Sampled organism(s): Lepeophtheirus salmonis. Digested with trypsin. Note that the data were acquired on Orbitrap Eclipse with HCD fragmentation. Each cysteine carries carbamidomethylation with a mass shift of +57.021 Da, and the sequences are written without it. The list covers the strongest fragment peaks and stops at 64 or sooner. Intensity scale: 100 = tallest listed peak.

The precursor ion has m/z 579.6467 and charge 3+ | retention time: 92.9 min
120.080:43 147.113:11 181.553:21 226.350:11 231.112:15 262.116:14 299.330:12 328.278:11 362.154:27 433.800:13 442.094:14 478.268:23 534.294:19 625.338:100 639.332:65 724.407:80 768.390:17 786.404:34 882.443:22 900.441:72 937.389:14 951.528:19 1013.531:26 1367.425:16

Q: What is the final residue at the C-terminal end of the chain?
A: K = lysine.

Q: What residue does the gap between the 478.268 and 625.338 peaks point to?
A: Difference 147.070, in line with phenylalanine (F) (residue mass 147.068).

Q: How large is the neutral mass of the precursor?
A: The neutral mass is 1735.918 Da, from (m/z − 1.00728) × 3.

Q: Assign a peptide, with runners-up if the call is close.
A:
1. TPTPELFNLVFTMVK 98%

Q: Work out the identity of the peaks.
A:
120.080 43 Imm-F
147.113 11 y1
181.553 21 unassigned
226.350 11 unassigned
231.112 15 unassigned
262.116 14 internal-FN
299.330 12 unassigned
328.278 11 unassigned
362.154 27 unassigned
433.800 13 unassigned
442.094 14 unassigned
478.268 23 y4
534.294 19 unassigned
625.338 100 y5
639.332 65 b6
724.407 80 y6
768.390 17 b7-H2O
786.404 34 b7
882.443 22 b8-H2O
900.441 72 b8
937.389 14 unassigned
951.528 19 y8
1013.531 26 b9
1367.425 16 unassigned

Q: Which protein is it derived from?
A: Uncharacterized protein (A0A0K2UPJ9), residues 551 to 565 (shared; other genes: 2).

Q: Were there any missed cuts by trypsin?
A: Missed sites: 0.

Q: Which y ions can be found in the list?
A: y1, y4, y5, y6 and y8.

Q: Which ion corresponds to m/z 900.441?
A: The peak at m/z 900.441 belongs to b8, i.e. the first 8 residues (TPTPELFN), charge 1+.